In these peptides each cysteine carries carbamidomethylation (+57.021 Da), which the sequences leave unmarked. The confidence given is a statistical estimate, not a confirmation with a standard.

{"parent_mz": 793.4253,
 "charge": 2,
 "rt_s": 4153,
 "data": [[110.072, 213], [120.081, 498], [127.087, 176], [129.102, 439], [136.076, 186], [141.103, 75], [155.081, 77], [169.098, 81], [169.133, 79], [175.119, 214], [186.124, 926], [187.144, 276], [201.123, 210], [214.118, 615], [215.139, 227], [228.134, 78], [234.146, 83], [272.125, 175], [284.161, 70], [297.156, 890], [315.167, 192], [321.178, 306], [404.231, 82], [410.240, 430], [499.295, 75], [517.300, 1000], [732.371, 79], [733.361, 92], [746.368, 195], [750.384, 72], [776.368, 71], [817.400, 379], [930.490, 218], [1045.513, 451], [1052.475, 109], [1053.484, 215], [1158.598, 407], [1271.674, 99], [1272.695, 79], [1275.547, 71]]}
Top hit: NVTIIDIANDPVSSK (almost certain)
Modified residues: none | Chemical formula: C68H116N18O25 | Calculated monoisotopic mass: 1584.8359 Da | Precursor mass error: +0.1 ppm | Share of listed intensity explained: 73% | Bonds covered: 10 of 14 | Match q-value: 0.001 | Protein: Phosphatidylinositol transfer protein N-terminal domain-containing protein (DPMN_100123, A0A9D4LGS8) | Taxon: Dreissena polymorpha | Precursor neutral mass: 1584.836 Da | Order not fixed by the main ion series: N1-V2, N9-D10, P11-V12, S14-K15
Peaks accounted for:
129.102  y1-H2O
186.124  a2
187.144  int. TI-CO
201.123  int. VT
214.118  b2
215.139  int. TI
234.146  y2
284.161  int. PVS
297.156  b3-H2O
315.167  b3
321.178  y3
410.240  b4-H2O
499.295  y5-H2O
517.300  y5
746.368  y7
817.400  y8
930.490  y9
1045.513  y10
1158.598  y11
1271.674  y12

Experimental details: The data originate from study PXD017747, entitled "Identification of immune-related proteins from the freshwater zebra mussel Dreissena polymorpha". Sampled organism(s): Dreissena polymorpha. The sample was digested using trypsin. Instrument of acquisition: Q Exactive HF.